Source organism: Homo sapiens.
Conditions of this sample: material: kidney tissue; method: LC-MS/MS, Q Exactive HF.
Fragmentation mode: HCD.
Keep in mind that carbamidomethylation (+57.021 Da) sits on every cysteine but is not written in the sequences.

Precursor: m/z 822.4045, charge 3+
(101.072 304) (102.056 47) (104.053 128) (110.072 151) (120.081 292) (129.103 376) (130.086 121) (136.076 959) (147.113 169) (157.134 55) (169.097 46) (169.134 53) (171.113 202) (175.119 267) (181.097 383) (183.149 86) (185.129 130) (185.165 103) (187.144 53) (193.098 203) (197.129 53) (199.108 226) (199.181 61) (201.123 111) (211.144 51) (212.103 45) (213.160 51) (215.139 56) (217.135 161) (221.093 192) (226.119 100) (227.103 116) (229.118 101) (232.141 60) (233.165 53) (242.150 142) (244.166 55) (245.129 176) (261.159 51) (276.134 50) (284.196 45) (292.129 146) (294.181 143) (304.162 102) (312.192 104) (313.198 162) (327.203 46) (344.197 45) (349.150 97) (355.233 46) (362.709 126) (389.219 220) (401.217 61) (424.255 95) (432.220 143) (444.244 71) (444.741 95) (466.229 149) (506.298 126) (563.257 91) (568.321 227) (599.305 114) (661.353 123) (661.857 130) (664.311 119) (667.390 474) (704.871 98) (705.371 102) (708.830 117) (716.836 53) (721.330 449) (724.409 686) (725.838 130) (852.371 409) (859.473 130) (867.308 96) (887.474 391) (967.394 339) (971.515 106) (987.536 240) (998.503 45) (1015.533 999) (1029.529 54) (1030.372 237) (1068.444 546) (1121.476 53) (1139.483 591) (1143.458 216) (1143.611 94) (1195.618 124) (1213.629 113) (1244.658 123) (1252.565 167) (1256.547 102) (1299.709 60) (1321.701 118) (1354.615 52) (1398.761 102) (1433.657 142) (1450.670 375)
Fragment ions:
Imm-Q 101.072
Imm-E 102.056
Imm-M 104.053
Imm-Y 136.076
LA-CO internal 157.134
AV internal 171.113
y1 175.119
PT-H2O internal 181.097
IP-CO internal 183.149
LA internal 185.129
TL-CO internal 187.144
GY-CO internal 193.098
TL-H2O internal 197.129
PT internal 199.108
IP internal 211.144
TL internal 215.139
GY internal 221.093
QP internal 226.119
YQ internal 292.129
PTL-H2O internal 294.181
y2 304.162
PTL internal 312.192
b2 313.198
GYQ internal 349.150
b7(2+) 362.709
y3 432.220
b8(2+) 444.244
y4 563.257
b5 568.321
PTLATD internal 599.305
y5 664.311
b6 667.390
y13-H2O(2+) 716.836
y6 721.330
b7 724.409
y13(2+) 725.838
y7 852.371
a8 859.473
b8 887.474
y8 967.394
a9 987.536
b9-NH3 998.503
b9 1015.533
y9 1068.444
y10-H2O 1121.476
y10 1139.483
b11-H2O 1195.618
b11 1213.629
y11 1252.565
y13 1450.670
Matches:
- [Carbamyl]-RIPSAVGYQPTLATDMGTMQER: 99%
Modifications: carbamylation on the N-terminus
Species: Homo sapiens